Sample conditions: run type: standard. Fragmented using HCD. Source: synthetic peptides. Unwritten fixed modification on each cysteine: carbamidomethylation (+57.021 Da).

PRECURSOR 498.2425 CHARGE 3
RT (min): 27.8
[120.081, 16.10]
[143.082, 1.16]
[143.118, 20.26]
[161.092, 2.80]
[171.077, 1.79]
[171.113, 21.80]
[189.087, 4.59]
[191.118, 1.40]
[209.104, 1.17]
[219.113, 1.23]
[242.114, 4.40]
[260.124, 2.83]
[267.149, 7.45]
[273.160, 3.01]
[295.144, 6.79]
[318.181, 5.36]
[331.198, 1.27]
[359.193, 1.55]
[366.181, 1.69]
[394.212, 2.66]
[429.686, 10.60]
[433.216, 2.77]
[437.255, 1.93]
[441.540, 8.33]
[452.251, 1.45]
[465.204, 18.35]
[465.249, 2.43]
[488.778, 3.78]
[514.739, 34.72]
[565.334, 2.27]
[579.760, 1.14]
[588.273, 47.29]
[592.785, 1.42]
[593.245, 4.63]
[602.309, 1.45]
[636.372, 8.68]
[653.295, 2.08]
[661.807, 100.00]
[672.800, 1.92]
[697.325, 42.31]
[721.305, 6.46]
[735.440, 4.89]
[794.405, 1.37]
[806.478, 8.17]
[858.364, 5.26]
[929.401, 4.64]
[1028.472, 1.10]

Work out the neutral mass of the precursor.
1491.706 Da, i.e. (m/z − 1.00728) × 3.

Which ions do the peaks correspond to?
433.216: y5
593.245: y6
721.305: y7
858.364: y8
429.686: y8++
929.401: y9
465.204: y9++
1028.472: y10
514.739: y10++
588.273: y11++
661.807: y12++
441.540: y12+++
697.325: y13++
171.113: b2
318.181: b3
465.249: b4
579.760: y11-NH3++
653.295: y12-NH3++
143.118: a2
437.255: a4
191.118: internal-AF-CO
209.104: internal-AH
219.113: internal-AF
267.149: internal-FF-CO
295.144: internal-FF
366.181: internal-AFF
394.212: internal-FFV
120.081: imm. F

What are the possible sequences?
VAFFVAHQCGGGSR (99%)